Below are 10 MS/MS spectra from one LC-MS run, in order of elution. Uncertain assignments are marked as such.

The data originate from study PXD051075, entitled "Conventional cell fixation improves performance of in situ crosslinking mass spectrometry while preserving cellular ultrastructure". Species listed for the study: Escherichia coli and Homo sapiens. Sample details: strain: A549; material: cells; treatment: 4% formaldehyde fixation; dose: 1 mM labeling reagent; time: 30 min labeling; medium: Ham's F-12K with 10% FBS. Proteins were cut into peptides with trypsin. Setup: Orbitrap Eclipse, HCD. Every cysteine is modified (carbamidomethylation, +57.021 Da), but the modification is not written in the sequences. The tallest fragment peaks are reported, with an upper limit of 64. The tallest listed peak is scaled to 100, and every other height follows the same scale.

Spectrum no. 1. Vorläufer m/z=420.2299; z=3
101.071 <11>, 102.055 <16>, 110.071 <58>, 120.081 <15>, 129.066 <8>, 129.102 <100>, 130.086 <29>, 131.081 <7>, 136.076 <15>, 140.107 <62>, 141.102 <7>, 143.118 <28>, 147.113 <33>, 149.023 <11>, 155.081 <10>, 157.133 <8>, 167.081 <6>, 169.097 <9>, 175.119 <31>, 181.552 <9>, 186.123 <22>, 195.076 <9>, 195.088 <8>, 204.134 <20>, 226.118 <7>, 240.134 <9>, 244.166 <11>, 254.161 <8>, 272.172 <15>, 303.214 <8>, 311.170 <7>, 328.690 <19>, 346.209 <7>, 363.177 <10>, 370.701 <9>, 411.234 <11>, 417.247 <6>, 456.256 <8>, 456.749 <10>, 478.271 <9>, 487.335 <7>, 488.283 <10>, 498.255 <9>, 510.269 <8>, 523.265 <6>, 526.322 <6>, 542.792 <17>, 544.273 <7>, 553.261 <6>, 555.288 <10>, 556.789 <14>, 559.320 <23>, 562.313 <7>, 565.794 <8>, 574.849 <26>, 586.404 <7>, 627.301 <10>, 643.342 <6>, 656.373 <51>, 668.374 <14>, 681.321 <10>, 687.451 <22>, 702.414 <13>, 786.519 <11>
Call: AASSSKAPK(prop)NGGK
Estimated confidence: 40%
Fragment matches:
129.102 → y1-H2O
130.086 → y1-NH3
131.081 → y3++
147.113 → y1
186.123 → y2-H2O
204.134 → y2
328.690 → y6++
556.789 → b12++
559.320 → y5
656.373 → y6

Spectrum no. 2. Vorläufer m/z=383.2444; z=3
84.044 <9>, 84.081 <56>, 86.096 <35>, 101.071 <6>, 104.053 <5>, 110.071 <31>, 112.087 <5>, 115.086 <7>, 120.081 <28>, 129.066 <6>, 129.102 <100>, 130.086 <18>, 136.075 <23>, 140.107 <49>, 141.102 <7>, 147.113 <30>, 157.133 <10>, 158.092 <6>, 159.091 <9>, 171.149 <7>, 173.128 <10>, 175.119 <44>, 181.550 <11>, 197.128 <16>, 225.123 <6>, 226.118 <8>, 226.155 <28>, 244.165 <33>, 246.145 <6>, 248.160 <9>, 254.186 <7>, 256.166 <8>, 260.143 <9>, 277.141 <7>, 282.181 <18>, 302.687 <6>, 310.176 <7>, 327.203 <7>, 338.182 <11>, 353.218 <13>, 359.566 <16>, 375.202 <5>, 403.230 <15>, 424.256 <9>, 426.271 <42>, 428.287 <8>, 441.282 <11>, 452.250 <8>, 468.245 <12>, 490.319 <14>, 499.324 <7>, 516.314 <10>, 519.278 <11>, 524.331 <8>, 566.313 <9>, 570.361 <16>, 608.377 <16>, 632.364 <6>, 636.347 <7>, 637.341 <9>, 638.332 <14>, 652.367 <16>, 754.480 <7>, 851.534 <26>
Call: APKPK(prop)AAK(prop)PK
Estimated confidence: 90%
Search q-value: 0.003
Fragment matches:
84.081 → imm(K-NH3)
129.102 → y1-H2O
130.086 → y1-NH3
141.102 → a2
147.113 → y1
226.155 → y2-H2O
244.165 → y2
327.203 → K(prop)AA internal
353.218 → PK(prop)A internal
359.566 → y9+++
424.256 → PK(prop)AA internal
426.271 → y7++
428.287 → y3
490.319 → y8++
499.324 → y4
570.361 → y5
608.377 → PK(prop)AAK(prop) internal
754.480 → y6
851.534 → y7

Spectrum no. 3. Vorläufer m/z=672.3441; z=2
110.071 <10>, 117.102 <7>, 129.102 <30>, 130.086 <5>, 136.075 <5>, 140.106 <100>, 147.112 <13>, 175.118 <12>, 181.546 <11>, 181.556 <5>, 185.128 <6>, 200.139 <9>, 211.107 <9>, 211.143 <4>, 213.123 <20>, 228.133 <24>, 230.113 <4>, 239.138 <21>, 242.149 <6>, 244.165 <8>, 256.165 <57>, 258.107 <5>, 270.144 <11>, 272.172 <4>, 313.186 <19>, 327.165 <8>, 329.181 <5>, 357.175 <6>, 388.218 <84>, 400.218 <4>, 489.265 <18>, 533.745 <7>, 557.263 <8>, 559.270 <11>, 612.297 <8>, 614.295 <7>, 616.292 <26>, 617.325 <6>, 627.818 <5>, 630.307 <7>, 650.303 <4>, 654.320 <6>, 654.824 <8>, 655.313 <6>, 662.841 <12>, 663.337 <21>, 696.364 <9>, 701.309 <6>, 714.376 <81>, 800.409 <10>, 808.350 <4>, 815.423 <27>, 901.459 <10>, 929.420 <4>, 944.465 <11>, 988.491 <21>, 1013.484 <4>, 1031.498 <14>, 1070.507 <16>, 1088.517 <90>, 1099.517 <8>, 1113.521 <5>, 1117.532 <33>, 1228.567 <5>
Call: AK(prop)GSETPGATPGSK
Estimated confidence: 90%
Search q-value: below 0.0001
Fragment matches:
129.102 → y1-H2O
130.086 → y1-NH3
147.112 → y1
230.113 → GAT internal
239.138 → b2-NH3
242.149 → K(prop)G internal
256.165 → b2
270.144 → ATP internal
313.186 → b3
327.165 → TPGA internal
329.181 → K(prop)GS internal
388.218 → y4
400.218 → b4
489.265 → y5
612.297 → b6-H2O
617.325 → y7
627.818 → y13-H2O++
630.307 → b6
663.337 → p-H2O++
696.364 → y8-H2O
714.376 → y8
815.423 → y9
944.465 → y10
1013.484 → y11-H2O
1031.498 → y11
1070.507 → y12-H2O
1088.517 → y12

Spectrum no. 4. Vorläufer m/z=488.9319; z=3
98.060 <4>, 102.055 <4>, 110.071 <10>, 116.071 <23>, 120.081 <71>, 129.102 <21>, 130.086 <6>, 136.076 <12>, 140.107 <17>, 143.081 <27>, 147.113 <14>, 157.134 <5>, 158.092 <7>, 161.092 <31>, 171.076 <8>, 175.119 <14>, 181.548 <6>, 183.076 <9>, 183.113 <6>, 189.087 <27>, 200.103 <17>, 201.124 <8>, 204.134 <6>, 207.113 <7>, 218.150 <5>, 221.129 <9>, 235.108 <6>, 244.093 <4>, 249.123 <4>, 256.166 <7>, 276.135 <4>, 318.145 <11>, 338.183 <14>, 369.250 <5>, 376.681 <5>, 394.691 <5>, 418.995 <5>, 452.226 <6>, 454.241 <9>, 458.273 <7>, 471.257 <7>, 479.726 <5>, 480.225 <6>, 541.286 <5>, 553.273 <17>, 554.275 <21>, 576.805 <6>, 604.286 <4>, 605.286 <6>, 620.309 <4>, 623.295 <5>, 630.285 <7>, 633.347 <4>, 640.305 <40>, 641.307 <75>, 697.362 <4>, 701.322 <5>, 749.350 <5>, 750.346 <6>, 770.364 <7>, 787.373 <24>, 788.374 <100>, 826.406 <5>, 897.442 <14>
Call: AQLAK(prop)AEDGHAVAK
Estimated confidence: 40%
Fragment matches:
102.055 → imm(E)
110.071 → imm(H)
129.102 → y1-H2O
130.086 → y1-NH3
147.113 → y1
183.076 → b2-NH3
200.103 → b2
201.124 → y2-NH3
218.150 → y2
541.286 → y10++
576.805 → y11++
633.347 → y12++
697.362 → y7
826.406 → y8
897.442 → y9

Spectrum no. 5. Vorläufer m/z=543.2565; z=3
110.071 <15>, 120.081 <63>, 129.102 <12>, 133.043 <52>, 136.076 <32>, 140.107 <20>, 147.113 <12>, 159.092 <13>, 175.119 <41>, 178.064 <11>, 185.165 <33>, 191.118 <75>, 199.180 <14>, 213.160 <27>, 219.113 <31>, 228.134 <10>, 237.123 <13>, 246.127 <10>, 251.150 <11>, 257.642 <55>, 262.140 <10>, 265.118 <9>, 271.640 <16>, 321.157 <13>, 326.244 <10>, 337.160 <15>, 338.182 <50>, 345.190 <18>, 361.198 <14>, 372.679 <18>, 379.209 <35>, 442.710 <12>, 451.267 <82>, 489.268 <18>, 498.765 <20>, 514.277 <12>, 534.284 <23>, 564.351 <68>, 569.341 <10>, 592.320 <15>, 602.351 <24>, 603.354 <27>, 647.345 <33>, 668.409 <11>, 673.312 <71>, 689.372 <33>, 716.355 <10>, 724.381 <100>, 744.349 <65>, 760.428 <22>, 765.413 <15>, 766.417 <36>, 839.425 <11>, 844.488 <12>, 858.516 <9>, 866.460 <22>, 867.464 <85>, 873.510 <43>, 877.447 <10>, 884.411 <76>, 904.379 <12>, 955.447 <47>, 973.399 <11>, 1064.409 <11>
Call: HGK(prop)YMACCLLYR
Estimated confidence: 90%
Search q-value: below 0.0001
Fragment matches:
110.071 → imm(H)
133.043 → imm(C(cam))
136.076 → imm(Y)
175.119 → y1
271.640 → b4++
321.157 → y2-NH3
337.160 → b5++
338.182 → y2
361.198 → b3-H2O
372.679 → b6++
379.209 → b3
442.710 → y6++
451.267 → y3
564.351 → y4
673.312 → b5
716.355 → a6
724.381 → y5
744.349 → b6
884.411 → y6
904.379 → b7
955.447 → y7
1064.409 → b8

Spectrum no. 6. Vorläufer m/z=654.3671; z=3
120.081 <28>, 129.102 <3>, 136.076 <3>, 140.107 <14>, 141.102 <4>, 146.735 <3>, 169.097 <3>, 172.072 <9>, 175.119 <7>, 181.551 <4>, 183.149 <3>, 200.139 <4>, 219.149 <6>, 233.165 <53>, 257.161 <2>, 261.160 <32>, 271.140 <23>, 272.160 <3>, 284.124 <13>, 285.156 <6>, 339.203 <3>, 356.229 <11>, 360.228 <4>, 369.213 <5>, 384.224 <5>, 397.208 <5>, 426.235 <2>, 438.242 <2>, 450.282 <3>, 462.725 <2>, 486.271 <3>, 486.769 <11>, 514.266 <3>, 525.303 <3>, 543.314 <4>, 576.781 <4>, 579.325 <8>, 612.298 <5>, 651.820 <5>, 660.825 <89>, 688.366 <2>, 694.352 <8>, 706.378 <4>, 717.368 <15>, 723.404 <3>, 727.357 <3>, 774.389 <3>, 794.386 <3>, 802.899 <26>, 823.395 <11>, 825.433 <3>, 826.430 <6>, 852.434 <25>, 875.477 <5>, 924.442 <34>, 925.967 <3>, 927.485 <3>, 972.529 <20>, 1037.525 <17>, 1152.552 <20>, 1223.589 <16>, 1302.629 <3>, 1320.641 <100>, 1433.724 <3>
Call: SK(prop)TAVYK(prop)VPPFTFHVK
Estimated confidence: 40%
Fragment matches:
120.081 → imm(F)
129.102 → y1-H2O
136.076 → imm(Y)
272.160 → b2
426.235 → b4-H2O
438.242 → y7++
486.769 → y8++
525.303 → b5-H2O
543.314 → b5
688.366 → b6-H2O
706.378 → b6
875.477 → y7
972.529 → y8

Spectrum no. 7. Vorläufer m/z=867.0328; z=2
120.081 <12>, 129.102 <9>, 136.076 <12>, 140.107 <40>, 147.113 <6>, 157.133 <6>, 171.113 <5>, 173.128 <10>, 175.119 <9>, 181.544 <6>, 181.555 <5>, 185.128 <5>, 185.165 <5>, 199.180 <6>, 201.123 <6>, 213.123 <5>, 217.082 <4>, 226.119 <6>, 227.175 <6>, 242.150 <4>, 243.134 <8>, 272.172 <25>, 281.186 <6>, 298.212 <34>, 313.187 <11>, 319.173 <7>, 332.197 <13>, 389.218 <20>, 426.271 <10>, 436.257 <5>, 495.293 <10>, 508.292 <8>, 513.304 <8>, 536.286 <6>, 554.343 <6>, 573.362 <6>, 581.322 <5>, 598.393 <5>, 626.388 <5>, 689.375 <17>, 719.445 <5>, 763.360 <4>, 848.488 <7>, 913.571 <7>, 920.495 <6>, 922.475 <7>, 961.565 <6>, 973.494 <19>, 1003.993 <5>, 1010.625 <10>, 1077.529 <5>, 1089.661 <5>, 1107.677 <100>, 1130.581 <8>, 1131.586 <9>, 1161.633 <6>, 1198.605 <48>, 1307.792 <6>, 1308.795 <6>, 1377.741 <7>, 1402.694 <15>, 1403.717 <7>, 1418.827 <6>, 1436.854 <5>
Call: LK(prop)QSLPPGLAVK(prop)ELK
Estimated confidence: 90%
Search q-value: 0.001
Fragment matches:
129.102 → y1-H2O
147.113 → y1
242.150 → GLA internal
281.186 → b2-NH3
298.212 → b2
426.271 → b3
436.257 → PPGLA internal
495.293 → b4-H2O
513.304 → b4
554.343 → y10++
573.362 → y4
598.393 → a5
626.388 → b5
913.571 → y8
1010.625 → y9
1089.661 → y10-H2O
1107.677 → y10
1307.792 → y12
1308.795 → y12 isotope
1418.827 → y13-NH3

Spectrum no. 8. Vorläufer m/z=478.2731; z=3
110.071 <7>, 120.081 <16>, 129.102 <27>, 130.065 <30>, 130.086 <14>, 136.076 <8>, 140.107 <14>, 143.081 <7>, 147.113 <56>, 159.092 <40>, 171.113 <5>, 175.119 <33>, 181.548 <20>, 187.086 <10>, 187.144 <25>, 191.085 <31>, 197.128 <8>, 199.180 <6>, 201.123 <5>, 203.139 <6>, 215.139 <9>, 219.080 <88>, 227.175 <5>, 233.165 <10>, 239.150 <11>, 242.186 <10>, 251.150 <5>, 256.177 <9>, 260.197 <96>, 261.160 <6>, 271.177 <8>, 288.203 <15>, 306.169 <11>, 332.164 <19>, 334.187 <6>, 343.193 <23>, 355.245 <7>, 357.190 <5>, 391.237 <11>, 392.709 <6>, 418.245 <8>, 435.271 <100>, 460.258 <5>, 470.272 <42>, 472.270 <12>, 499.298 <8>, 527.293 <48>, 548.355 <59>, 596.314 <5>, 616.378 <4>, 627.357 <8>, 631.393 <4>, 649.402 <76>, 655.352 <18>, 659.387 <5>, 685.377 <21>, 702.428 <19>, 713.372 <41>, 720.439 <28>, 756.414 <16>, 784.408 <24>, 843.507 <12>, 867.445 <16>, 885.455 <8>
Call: VRVN(deam)GWATLFLR
Estimated confidence: 99%
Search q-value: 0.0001
Fragment matches:
120.081 → b2-NH3++
159.092 → imm(W)
175.119 → y1
187.144 → TL-CO internal
197.128 → TL-H2O internal
215.139 → TL internal
233.165 → LF-CO internal
239.150 → b2-NH3
256.177 → b2
261.160 → LF internal
271.177 → y2-NH3
288.203 → y2
355.245 → b3
357.190 → b6++
392.709 → b7++
418.245 → y3-NH3
435.271 → y3
470.272 → b4
472.270 → p-H2O+++
499.298 → a5
527.293 → b5
548.355 → y4
631.393 → y5-H2O
649.402 → y5
685.377 → a6
702.428 → y6-H2O
713.372 → b6
720.439 → y6
756.414 → a7
784.408 → b7
867.445 → b8-H2O
885.455 → b8

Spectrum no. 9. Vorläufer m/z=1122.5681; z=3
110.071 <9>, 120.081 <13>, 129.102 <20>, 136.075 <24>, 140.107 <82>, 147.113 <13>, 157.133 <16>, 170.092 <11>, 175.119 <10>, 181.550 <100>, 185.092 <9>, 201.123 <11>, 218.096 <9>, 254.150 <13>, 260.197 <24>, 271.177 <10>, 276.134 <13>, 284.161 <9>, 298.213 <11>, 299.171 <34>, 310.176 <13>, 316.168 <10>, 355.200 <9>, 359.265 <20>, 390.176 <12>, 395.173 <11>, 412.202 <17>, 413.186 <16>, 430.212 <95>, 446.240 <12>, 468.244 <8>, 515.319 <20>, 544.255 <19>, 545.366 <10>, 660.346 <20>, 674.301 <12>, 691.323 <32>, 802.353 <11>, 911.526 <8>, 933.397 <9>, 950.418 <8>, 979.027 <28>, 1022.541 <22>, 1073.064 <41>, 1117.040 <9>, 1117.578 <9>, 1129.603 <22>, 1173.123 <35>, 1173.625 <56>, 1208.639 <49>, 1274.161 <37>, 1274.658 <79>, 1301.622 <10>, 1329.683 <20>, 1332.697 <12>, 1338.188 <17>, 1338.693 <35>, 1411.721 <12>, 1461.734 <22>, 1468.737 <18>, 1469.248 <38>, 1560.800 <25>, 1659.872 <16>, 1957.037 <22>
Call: NMK(prop)NFQMASITSPSLVVECGGERVESVVIK
Estimated confidence: 90%
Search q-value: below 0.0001
Fragment matches:
120.081 → imm(F)
129.102 → y1-H2O
147.113 → y1
185.092 → SP internal
201.123 → SI internal
218.096 → a2
260.197 → y2
271.177 → K(prop)N-CO internal
276.134 → FQ internal
299.171 → K(prop)N internal
316.168 → MK(prop) internal
359.265 → y3
390.176 → NFQ internal
412.202 → b3-H2O
413.186 → b3-NH3
430.212 → b3
446.240 → K(prop)NF internal
544.255 → b4
545.366 → y5
674.301 → b5-NH3
691.323 → b5
802.353 → b6-NH3
933.397 → b7-NH3
950.418 → b7
979.027 → y18++
1022.541 → y19++
1073.064 → y20++
1129.603 → y21++
1173.123 → y22++
1173.625 → y22++ isotope
1208.639 → y23++
1274.161 → y24++
1274.658 → y24++ isotope
1329.683 → y25-NH3++
1332.697 → y12
1338.188 → y25++
1338.693 → y25++ isotope
1411.721 → y26++
1461.734 → y13
1468.737 → y27++
1469.248 → y27++ isotope
1560.800 → y14
1659.872 → y15
1957.037 → y18

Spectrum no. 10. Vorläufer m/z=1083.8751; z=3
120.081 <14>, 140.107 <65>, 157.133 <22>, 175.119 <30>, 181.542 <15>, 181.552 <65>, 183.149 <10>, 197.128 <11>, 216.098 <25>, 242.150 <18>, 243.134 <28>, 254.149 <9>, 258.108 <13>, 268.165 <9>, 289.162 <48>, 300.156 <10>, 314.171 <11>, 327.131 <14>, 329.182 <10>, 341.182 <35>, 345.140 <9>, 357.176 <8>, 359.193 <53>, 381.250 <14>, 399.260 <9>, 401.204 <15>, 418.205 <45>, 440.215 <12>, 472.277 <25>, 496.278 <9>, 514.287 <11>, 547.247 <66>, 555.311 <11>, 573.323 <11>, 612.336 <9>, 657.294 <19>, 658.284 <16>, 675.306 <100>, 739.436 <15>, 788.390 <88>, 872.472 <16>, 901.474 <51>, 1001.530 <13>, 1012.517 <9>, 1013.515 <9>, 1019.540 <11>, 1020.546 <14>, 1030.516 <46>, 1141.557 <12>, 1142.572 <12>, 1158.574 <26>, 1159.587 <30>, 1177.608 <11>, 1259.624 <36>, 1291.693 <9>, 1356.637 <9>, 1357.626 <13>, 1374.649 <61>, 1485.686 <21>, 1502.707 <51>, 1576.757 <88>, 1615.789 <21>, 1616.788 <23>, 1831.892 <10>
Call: SSK(prop)LTK(prop)DFSALESQLQDTQELLQEENR
Estimated confidence: 90%
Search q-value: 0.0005
Fragment matches:
120.081 → imm(F)
175.119 → y1
216.098 → SQ internal
242.150 → QL internal
243.134 → LE internal
258.108 → QE internal
289.162 → y2
300.156 → K(prop)D internal
314.171 → ALE internal
327.131 → ESQ-H2O internal
329.182 → SQL internal
341.182 → b3-H2O
345.140 → ESQ internal
357.176 → LQD internal
359.193 → b3
381.250 → K(prop)LT-H2O internal
399.260 → K(prop)LT internal
401.204 → TK(prop)D internal
418.205 → y3
472.277 → b4
514.287 → LTK(prop)D internal
547.247 → y4
555.311 → b5-H2O
573.323 → b5
657.294 → y5-H2O
658.284 → y5-NH3
675.306 → y5
739.436 → b6-H2O
788.390 → y6
872.472 → b7
901.474 → y7
1001.530 → b8-H2O
1019.540 → b8
1020.546 → b8 isotope
1030.516 → y8
1141.557 → y9-NH3
1158.574 → y9
1159.587 → y9 isotope
1177.608 → b10
1259.624 → y10
1356.637 → y11-H2O
1357.626 → y11-NH3
1374.649 → y11
1485.686 → y12-NH3
1502.707 → y12
1615.789 → y13
1616.788 → y13 isotope